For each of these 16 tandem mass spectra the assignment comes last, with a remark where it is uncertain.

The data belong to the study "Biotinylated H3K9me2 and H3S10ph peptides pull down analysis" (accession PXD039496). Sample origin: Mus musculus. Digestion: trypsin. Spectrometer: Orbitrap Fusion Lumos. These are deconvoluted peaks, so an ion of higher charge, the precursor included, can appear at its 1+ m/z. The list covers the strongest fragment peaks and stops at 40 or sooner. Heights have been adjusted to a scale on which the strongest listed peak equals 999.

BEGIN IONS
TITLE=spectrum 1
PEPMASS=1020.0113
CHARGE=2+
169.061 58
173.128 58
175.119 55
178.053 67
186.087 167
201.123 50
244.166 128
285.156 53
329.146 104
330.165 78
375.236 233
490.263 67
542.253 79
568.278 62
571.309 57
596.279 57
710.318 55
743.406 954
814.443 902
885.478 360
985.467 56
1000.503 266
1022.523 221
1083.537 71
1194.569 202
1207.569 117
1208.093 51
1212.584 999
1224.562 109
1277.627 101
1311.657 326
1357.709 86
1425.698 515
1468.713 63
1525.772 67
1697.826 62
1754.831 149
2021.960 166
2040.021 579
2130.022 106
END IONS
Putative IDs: {"TVELQEKPDLAES[+27.9949]PTEPK": "very low", "TVELQEKPDLAESPT[+27.9949]EPK": "very low"}
The doubt is over which residue is modified.
Observed mass: 2038.008 Da
Ion assignments, taking the likeliest candidate: a2 (173.128), b2 (201.123), y2 (244.166), b3 (330.165), b5 (571.309), b9-H2O (1022.523), b13 (1468.713)

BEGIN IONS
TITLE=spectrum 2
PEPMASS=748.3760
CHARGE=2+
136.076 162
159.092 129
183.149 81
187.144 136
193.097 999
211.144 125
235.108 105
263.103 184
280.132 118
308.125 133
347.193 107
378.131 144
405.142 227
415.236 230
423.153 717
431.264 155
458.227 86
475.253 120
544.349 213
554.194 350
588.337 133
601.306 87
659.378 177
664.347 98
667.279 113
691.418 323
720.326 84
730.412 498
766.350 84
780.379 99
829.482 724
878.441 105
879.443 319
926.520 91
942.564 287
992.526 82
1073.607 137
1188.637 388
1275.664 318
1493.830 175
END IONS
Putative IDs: {"[+57.0215]-YSDMIVAAIQAEK": "fairly high"}
Cleavages seen: 10 of 12 | Observed mass: 1494.737 Da
Ion assignments: Imm-Y (136.076), a1 (193.097), a2 (280.132), b2 (308.125), y3 (347.193), b3-H2O (405.142), b3 (423.153), y4-NH3 (458.227), y4 (475.253), b4 (554.194), y5 (588.337), y6 (659.378), b5 (667.279), y7 (730.412), b6 (766.350), y8 (829.482), y9 (942.564), y10 (1073.607), y11 (1188.637), y12 (1275.664)

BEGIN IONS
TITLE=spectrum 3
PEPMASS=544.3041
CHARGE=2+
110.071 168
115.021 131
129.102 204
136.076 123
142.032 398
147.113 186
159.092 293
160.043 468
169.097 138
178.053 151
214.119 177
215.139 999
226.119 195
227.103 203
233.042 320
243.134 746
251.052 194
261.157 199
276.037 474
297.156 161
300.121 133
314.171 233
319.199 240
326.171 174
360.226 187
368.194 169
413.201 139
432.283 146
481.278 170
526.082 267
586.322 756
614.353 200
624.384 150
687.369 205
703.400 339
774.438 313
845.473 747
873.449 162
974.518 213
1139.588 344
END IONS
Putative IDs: {"LEAAAT[+27.9949]ALATK": "fairly high"}
Cleavages seen: 7 of 10 | Observed mass: 1086.594 Da
Ion assignments: y1-H2O (129.102), y1 (147.113), int. AAA (214.119), a2 (215.139), b2 (243.134), b3 (314.171), y3 (319.199), y4 (432.283), y6-H2O (614.353), y7 (703.400), y8 (774.438), y9 (845.473), y10 (974.518)

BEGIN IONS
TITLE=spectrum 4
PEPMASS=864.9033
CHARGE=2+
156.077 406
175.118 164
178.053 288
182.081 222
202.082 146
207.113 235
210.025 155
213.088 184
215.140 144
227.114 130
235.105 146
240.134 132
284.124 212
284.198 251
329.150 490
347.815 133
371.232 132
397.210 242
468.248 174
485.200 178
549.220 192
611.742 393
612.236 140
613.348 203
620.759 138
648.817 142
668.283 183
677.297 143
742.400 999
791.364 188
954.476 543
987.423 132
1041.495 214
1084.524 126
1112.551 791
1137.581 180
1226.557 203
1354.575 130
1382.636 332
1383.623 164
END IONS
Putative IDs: {"KLELEEPDSANSSFY": "high"}
Cleavages seen: 8 of 14 | Observed mass: 1727.792 Da
Ion assignments: y1 (182.081), int. NS (202.082), int. PD (213.088), y2 (329.150), b3 (371.232), y4-H2O (485.200), b5 (613.348), b6 (742.400), b8 (954.476), y9 (987.423), b9 (1041.495), b10 (1112.551), b13-H2O (1382.636), b13-NH3 (1383.623)

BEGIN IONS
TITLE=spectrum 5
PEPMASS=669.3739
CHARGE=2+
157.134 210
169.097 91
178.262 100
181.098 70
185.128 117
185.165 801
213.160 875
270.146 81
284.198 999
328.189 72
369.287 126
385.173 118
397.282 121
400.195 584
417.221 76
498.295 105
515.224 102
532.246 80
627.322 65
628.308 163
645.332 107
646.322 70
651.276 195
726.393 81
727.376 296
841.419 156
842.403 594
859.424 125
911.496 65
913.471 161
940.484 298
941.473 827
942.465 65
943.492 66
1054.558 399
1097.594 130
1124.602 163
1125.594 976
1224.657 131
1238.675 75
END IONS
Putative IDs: no confident match
Observed mass: 1336.733 Da

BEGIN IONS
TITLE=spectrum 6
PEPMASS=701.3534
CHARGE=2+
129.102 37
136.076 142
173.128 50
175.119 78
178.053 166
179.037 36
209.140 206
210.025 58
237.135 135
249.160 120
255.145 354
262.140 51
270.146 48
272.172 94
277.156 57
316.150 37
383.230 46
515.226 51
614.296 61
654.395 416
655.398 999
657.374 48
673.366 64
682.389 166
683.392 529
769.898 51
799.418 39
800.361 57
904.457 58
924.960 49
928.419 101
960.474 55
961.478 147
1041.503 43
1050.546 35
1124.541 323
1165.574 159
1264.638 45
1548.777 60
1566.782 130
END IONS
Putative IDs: {"HVDYVADQIVS[+27.9949]K": "fairly high"}
Cleavages seen: 9 of 11 | Observed mass: 1400.692 Da
Ion assignments: y1-H2O (129.102), Imm-Y (136.076), a2 (209.140), b2 (237.135), y2 (262.140), b4 (515.226), b5 (614.296), b7 (800.361), b8 (928.419), b9 (1041.503), y9 (1050.546), y10 (1165.574), y11 (1264.638)

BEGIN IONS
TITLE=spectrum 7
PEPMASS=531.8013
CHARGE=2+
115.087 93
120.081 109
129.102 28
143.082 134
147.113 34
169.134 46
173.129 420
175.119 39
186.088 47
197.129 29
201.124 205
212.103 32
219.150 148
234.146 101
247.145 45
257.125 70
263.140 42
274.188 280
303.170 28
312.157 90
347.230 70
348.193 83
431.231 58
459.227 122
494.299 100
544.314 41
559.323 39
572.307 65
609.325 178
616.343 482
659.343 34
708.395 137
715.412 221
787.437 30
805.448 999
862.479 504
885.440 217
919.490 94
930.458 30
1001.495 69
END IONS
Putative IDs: {"TVFVGGIDVR": "high"}
Cleavages seen: 6 of 9 | Observed mass: 1061.588 Da
Ion assignments: Imm-F (120.081), a2 (173.129), y1 (175.119), b2 (201.124), int. VF-CO (219.150), int. VF (247.145), y2 (274.188), b3 (348.193), y5 (559.323), y6 (616.343), y7 (715.412), y8 (862.479)

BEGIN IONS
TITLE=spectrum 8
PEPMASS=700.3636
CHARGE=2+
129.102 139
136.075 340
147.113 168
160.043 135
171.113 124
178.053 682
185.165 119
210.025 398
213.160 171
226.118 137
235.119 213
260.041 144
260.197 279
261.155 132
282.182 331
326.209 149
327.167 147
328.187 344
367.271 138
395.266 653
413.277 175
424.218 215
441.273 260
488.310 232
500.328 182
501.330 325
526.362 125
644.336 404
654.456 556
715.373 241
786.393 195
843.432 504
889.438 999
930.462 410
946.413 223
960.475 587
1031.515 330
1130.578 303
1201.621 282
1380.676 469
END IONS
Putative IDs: {"TPAGLAPTNLSS[+27.9949]SR": "very low", "TPAGLAPTNLSSS[+27.9949]R": "very low", "TPAGLAPTNLS[+27.9949]SSR": "very low", "TPAGLAPT[+27.9949]NLSSSR": "very low"}
The doubt is over which residue is modified.
Observed mass: 1398.713 Da
Ion assignments, taking the likeliest candidate: a2 (171.113), int. PAG (226.118), int. LAP (282.182), b4 (327.167), y8 (889.438), y9 (960.475), y11 (1130.578), y12 (1201.621)

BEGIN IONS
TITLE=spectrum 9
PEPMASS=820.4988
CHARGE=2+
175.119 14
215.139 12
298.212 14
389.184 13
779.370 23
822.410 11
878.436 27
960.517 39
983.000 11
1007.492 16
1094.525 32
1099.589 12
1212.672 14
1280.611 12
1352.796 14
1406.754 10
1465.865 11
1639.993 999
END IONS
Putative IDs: {"ALLILRPEELGFLR": "fairly high"}
Cleavages seen: 4 of 13 | Observed mass: 1638.983 Da
Ion assignments: y1 (175.119), b3 (298.212), y8 (960.517), y9-NH3 (1099.589), y10-NH3 (1212.672), b12 (1352.796), b13 (1465.865), precursor (1639.993)

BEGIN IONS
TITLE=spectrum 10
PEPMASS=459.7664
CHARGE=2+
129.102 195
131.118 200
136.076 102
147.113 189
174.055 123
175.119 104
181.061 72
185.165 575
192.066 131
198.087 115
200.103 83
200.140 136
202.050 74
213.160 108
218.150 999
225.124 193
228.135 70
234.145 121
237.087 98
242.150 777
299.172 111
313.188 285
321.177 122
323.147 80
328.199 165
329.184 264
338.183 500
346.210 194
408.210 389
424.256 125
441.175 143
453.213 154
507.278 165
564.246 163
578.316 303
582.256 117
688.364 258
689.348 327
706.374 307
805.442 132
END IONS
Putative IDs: {"IVQAVSSSK": "high"}
Cleavages seen: 8 of 8 | Observed mass: 917.518 Da
Ion assignments: y1-H2O (129.102), y1 (147.113), a2 (185.165), b2 (213.160), y2 (234.145), int. VQA (299.172), y3 (321.177), y4 (408.210), y5 (507.278), y6 (578.316), y7-H2O (688.364), y7-NH3 (689.348), y7 (706.374), y8 (805.442)

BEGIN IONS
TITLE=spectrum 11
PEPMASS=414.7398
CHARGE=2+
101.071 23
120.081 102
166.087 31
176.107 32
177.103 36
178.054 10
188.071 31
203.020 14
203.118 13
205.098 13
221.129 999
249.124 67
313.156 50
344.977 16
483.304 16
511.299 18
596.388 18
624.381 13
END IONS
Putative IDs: {"ARPSVLW": "low"}
Observed mass: 827.465 Da
Ion assignments: y1 (205.098), a5 (483.304), b5 (511.299), a6 (596.388), b6 (624.381)

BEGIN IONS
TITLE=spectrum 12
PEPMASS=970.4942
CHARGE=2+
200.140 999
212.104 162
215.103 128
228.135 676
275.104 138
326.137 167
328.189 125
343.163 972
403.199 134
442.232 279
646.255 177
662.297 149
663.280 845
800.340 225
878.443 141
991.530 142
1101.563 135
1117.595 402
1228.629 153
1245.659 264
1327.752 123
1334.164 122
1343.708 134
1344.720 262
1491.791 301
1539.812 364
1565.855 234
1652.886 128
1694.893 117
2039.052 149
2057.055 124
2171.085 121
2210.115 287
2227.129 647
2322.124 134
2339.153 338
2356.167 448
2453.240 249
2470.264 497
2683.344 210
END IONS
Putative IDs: {"EYGVFVQFPSGLS[+27.9949]GLSPK": "very low", "EYGVFVQFPSGLSGLS[+27.9949]PK": "very low", "EYGVFVQFPS[+27.9949]GLSGLSPK": "very low"}
The doubt is over which residue is modified.
Observed mass: 1938.974 Da
Ion assignments, taking the likeliest candidate: b2-H2O (275.104), y11 (1117.595), y12-NH3 (1228.629), y12 (1245.659), y13 (1344.720), y14 (1491.791)

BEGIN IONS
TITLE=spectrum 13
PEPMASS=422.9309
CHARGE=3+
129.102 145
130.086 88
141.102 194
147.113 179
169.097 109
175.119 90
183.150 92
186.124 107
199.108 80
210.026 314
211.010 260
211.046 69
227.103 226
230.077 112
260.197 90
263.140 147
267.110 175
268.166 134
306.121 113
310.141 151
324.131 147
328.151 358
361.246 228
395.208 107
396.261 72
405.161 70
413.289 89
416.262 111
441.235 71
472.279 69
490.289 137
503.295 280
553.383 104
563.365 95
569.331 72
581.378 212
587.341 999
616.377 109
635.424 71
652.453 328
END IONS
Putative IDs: {"[+57.0215]-KKVPAVPETLK": "medium"}
Observed mass: 1265.771 Da
Ion assignments: y1-H2O (129.102), y1-NH3 (130.086), y1 (147.113), b1 (186.124), y2 (260.197), int. VPA (268.166), int. PET-H2O (310.141), int. PET (328.151), y3 (361.246), b3-NH3 (396.261), b3 (413.289), int. PETL (441.235), y4-H2O (472.279), y4 (490.289), a5 (553.383), b5-H2O (563.365), y5-H2O (569.331), b5 (581.378), y5 (587.341)

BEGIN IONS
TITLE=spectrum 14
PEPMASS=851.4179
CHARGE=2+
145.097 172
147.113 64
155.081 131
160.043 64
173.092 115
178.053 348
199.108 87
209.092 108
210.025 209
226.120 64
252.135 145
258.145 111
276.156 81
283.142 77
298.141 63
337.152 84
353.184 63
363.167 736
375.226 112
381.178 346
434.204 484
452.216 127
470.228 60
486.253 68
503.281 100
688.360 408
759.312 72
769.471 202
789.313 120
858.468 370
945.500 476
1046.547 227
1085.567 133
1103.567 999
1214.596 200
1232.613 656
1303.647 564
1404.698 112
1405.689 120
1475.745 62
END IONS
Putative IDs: {"EPATAEGTSGLGQQVT[+27.9949]K": "fairly high"}
Cleavages seen: 13 of 16 | Observed mass: 1700.821 Da
Ion assignments: int. AT-CO (145.097), y1 (147.113), int. AT-H2O (155.081), int. AT (173.092), a2 (199.108), b2-H2O (209.092), y2-H2O (258.145), y2 (276.156), b3 (298.141), y3 (375.226), b4-H2O (381.178), b5-H2O (452.216), b5 (470.228), y4-NH3 (486.253), y4 (503.281), y6 (688.360), y8 (858.468), y9 (945.500), y10 (1046.547), y11-H2O (1085.567), y11 (1103.567), y12-H2O (1214.596), y12 (1232.613), y13 (1303.647), y14 (1404.698), y15 (1475.745)

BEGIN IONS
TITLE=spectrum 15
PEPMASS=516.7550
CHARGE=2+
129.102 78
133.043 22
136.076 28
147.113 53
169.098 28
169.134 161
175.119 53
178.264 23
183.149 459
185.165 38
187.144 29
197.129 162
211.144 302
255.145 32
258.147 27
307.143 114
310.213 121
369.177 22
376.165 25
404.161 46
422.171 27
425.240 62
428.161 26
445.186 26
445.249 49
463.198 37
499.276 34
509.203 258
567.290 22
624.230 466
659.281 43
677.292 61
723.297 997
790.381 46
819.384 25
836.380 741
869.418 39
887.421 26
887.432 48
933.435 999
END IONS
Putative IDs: {"VPLVDSS[+27.9949]C[+57.0215]K": "fairly high", "VPLVDS[+27.9949]SC[+57.0215]K": "very low"}
The doubt is over which residue is modified.
Cleavages seen: 8 of 8 | Observed mass: 1031.495 Da
Ion assignments, taking the likeliest candidate: y1-H2O (129.102), Imm-C(cam) (133.043), y1 (147.113), a2 (169.134), int. PL-CO (183.149), b2 (197.129), int. PL (211.144), y2 (307.143), b3 (310.213), y3-H2O (404.161), y3 (422.171), int. PLVD (425.240), y4 (509.203), y5 (624.230), y6 (723.297), y7 (836.380), y8 (933.435)

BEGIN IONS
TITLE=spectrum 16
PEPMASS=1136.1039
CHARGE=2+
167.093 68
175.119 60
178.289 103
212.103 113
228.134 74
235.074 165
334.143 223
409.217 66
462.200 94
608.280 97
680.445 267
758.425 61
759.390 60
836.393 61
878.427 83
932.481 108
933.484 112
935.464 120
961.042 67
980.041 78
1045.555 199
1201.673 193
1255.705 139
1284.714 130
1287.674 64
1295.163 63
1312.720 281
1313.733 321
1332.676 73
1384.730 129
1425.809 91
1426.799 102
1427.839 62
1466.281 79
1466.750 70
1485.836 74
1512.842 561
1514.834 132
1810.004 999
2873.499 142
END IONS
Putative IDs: {"M[+15.9949]SVQPTVSLGGFEIT[+27.9949]PPVVLR": "very low"}
Observed mass: 2270.193 Da
Ion assignments: y1 (175.119), int. VQ (228.134), b2 (235.074), b3 (334.143), b4 (462.200), y6 (680.445), y11 (1255.705), y12 (1312.720), y12 isotope (1313.733), y13 (1425.809), y14 (1512.842), y17 (1810.004)